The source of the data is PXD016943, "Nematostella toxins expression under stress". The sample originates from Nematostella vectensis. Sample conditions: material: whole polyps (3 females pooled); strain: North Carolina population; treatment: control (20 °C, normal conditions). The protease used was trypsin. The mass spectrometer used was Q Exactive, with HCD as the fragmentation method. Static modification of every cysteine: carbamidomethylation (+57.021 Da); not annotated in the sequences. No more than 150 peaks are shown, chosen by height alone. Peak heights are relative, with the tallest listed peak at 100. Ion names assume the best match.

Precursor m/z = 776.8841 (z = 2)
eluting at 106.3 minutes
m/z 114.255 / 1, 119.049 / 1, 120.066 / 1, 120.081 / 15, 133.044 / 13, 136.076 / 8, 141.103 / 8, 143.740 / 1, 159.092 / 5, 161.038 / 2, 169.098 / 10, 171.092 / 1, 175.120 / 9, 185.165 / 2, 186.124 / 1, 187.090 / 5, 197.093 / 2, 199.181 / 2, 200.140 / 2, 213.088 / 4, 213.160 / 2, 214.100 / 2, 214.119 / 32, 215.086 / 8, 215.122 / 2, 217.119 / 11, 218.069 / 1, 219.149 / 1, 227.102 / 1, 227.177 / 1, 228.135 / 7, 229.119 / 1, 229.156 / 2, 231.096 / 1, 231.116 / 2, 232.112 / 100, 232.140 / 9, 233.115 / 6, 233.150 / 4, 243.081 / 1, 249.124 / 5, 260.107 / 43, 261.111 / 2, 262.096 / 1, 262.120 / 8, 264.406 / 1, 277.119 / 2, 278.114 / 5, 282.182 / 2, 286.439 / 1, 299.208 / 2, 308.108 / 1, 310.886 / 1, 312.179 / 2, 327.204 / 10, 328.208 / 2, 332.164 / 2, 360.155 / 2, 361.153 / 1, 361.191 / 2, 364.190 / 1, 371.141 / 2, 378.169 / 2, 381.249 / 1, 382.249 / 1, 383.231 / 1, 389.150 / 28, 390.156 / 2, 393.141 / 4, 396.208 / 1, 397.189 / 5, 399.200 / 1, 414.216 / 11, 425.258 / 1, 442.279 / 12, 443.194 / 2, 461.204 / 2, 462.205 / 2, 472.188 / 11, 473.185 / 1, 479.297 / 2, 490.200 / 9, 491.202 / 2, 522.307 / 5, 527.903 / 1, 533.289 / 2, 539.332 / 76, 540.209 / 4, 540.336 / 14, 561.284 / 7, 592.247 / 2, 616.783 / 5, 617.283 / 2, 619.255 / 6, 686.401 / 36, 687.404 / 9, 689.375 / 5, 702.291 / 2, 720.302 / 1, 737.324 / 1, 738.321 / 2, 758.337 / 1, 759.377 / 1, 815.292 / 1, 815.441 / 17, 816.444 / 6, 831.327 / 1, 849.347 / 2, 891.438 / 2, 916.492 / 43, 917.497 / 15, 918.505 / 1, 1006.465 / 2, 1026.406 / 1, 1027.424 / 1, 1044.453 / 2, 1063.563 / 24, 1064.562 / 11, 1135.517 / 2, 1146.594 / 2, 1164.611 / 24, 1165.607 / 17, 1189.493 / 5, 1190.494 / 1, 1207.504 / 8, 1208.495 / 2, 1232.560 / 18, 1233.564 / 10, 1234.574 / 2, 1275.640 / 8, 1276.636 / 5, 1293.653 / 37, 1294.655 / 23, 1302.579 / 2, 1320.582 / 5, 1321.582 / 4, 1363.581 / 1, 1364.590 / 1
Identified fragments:
mz,ion
120.081,immonium F
133.044,a1+
175.120,y1+
213.088,internal-ET-H2O
229.119,internal-VE
231.096,internal-ET
232.112,a2+
232.140,y2+
233.115,a2+ isotope
249.124,internal-TF
260.107,b2+
261.111,b2+ isotope
277.119,internal-EF
360.155,internal-ETF-H2O
361.153,a3+
371.141,b3-H2O+
378.169,internal-ETF
389.150,b3+
390.156,b3+ isotope
442.279,y4+
462.205,a4+
472.188,b4-H2O+
490.200,b4+
491.202,b4+ isotope
522.307,y5-NH3+
539.332,y5+
540.336,y5+ isotope
619.255,b5-H2O+
686.401,y6+
687.404,y6+ isotope
720.302,b6-H2O+
738.321,b6+
815.441,y7+
816.444,y7+ isotope
849.347,b7-H2O+
916.492,y8+
917.497,y8+ isotope
918.505,y8+ 2nd isotope
1063.563,y9+
1064.562,y9+ isotope
1146.594,y10-H2O+
1164.611,y10+
1165.607,y10+ isotope
1275.640,y11-H2O+
1276.636,y11-H2O+ isotope
1293.653,y11+
1294.655,y11+ isotope
Peptide candidates:
- CVETFTEFPPLGR (confidence 99%)
Chemical formula: C70H105N17O21S
Explained intensity: 68%
Cleavages seen: 10 of 12
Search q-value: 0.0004